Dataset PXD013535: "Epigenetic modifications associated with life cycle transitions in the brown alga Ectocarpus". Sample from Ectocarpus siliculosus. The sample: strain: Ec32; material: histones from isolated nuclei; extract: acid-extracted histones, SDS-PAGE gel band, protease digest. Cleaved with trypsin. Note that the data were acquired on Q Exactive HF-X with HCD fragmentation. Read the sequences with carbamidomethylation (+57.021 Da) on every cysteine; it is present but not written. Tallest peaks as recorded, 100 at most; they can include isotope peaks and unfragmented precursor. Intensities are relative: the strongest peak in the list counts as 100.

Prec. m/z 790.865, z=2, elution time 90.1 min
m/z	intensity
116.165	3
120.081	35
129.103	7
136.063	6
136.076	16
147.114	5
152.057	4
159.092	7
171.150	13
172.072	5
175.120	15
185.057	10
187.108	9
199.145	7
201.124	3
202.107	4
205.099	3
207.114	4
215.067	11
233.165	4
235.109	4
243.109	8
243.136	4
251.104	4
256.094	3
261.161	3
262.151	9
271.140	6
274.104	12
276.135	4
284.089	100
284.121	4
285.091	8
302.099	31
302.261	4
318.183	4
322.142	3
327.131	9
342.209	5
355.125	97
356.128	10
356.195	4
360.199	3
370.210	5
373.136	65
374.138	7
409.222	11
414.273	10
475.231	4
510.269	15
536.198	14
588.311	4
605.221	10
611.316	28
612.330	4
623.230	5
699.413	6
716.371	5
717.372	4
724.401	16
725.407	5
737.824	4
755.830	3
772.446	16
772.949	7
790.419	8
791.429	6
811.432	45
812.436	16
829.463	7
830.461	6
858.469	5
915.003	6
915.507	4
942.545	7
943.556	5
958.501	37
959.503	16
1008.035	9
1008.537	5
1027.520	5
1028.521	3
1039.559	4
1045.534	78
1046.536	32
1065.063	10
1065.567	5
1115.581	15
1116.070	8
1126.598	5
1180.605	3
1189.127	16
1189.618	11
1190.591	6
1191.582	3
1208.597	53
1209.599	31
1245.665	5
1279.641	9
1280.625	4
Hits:
  [Acetyl]-GDSAYSFSLTTFSR - 99%
Modified residues: acetylation on the N-terminus | Formula: C70H101N17O25 | Calculated monoisotopic mass: 1579.7155 Da | Share of listed intensity explained: 70% | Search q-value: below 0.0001 | From protein: Proteasome alpha-type subunits domain-containing protein (Esi_0363_0007, D7FZD1) | Residues: 2-15 | Organism: Ectocarpus siliculosus | Observed mass: 1579.715 Da | Residues the ladder does not order: G1-D2
Fragment assignments:
- y1, 175.120
- y2, 262.151
- y3, 409.222
- y4, 510.269
- y5, 611.316
- y6, 724.401
- y7, 811.432
- y8, 958.501
- y9, 1045.534
- y10, 1208.597
- y11, 1279.641
- b2, 215.067
- b3, 302.099
- b4, 373.136
- b5, 536.198
- b6, 623.230
- y9-H2O, 1027.520
- y10-H2O, 1190.591
- b3-H2O, 284.089
- b4-H2O, 355.125
- b6-H2O, 605.221
- a3, 274.104
- int. SL, 201.124
- int. AY-CO, 207.114
- int. AY, 235.109
- int. YS, 251.104
- int. SAY, 322.142
- immonium F, 120.081
- immonium Y, 136.076
- b3-H2O M+1, 285.091
- b4-H2O M+1, 356.128
- b4 M+1, 374.138
- y6 M+1, 725.407
- y7 M+1, 812.436
- y8 M+1, 959.503
- y9-H2O M+1, 1028.521
- y9 M+1, 1046.536
- y10 M+1, 1209.599